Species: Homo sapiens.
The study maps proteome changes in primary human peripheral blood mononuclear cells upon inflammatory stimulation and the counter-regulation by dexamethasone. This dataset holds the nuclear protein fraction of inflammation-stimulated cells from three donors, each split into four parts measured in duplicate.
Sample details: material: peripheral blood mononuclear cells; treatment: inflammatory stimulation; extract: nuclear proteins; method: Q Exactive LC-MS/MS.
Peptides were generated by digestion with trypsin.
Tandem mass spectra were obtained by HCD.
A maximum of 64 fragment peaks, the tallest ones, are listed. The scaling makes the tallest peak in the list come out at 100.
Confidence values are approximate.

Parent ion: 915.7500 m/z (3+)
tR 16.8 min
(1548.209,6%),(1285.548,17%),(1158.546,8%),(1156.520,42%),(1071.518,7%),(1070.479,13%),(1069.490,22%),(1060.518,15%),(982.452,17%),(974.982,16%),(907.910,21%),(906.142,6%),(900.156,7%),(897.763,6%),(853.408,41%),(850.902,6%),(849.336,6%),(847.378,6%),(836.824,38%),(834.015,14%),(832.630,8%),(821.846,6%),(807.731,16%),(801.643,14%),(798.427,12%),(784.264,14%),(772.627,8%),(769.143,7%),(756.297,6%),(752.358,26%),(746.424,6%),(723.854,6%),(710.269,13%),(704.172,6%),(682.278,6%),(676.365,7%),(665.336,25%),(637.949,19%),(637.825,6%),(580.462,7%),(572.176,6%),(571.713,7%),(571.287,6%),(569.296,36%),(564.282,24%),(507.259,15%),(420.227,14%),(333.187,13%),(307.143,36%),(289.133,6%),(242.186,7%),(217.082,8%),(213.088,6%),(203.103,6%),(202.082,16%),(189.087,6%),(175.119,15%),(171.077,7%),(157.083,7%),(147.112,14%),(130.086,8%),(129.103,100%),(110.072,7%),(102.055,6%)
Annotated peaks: 102.055 imm. E | 129.103 y1-H2O | 130.086 y1-NH3 | 147.112 y1 | 171.077 int ST-H2O | 189.087 int ST | 202.082 int SN | 213.088 b2 | 217.082 int TD | 242.186 int LK | 289.133 y2-H2O | 307.143 y2 | 420.227 y3 | 507.259 y4 | 564.282 y5 | 569.296 b5 | 665.336 y6 | 752.358 y7 | 798.427 b7 | 853.408 y8 | 982.452 y9 | 1069.490 y10 | 1071.518 b10 | 1156.520 y11 | 1158.546 b11 | 1285.548 y12
Candidates, best first: {"(pyro)-QTLKDKTGTDSNSTESSETSTGSLC(cam)K": 0.99}
Elemental formula: C108H181N31O50S
Precursor mass error: -0.5 ppm
Bonds covered: 17 of 25
From protein: Formin-binding protein 4 (FNBP4, Q8N3X1)
Location: 649-674
Precursor neutral mass: 2744.228 Da
Order not fixed by the main ion series: Q1-T2, L3-D5, K6-T7, G8-D10, N12-T14